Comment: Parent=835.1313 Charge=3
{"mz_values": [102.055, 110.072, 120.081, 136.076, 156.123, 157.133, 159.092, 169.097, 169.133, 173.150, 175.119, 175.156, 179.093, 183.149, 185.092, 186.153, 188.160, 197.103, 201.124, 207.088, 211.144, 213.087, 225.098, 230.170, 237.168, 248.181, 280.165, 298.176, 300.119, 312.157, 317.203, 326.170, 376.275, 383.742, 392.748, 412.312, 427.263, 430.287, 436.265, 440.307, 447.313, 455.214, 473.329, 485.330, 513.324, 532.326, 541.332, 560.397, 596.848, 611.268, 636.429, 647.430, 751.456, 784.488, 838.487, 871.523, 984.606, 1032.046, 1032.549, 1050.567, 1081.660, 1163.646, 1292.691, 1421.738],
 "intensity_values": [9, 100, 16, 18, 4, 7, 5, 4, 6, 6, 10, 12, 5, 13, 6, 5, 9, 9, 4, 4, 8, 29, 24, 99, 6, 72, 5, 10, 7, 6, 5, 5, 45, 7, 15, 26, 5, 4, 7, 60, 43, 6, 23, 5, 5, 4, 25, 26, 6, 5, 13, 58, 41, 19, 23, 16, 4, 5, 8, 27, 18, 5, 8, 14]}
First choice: (tmt)-PIPVDSPDLEEPLSHSIAK(tmt) via the M+1 peak
Confidence: very likely, 90%
Formula: C107[13C]8H186N24[15N]2O35
Matched intensity: 80%
Bond coverage: 15 of 18
Ion assignments: 102.06 is imm E; 110.07 is imm H; 183.15 is internal IP-CO; 185.09 is internal SP; 197.10 is internal SH-CO; 201.12 is internal LS; 207.09 is internal SH-H2O; 211.14 is internal IP; 213.09 is internal PD; 225.10 is internal SH; 230.17 is tag ion; 280.17 is internal PLS-H2O; 298.18 is internal PLS; 300.12 is internal DSP; 312.16 is internal PVD; 326.17 is internal PDL; 376.28 is y1; 383.74 is y5-H2O++; 392.75 is y5++; 412.31 is a2; 427.26 is y6-H2O++; 430.29 is y2-NH3; 436.27 is y6++; 440.31 is b2; 447.31 is y2; 455.21 is internal PDLE; 532.33 is y8-H2O++; 541.33 is y8++; 560.40 is y3; 596.85 is y9-H2O++; 611.27 is internal PVDSPD; 636.43 is b4; 647.43 is y4; 751.46 is b5; 784.49 is y5; 838.49 is b6; 871.52 is y6; 984.61 is y7; 1032.05 is y17++; 1032.55 is b8-H2O; 1050.57 is b8; 1081.66 is y8; 1163.65 is b9; 1292.69 is b10; 1421.74 is b11

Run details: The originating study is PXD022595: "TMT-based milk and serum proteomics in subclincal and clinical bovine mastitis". Organism of origin: Bos taurus. BCA protein assay; 35 µg protein reduced (DTT), alkylated (IAA), acetone-precipitated, trypsin-digested; TMT sixplex labelling with pooled internal standard; DDA LC-MS/MS on Q Exactive. Experimental condition: material: serum. Protease used: trypsin. Note that the instrument was Q Exactive.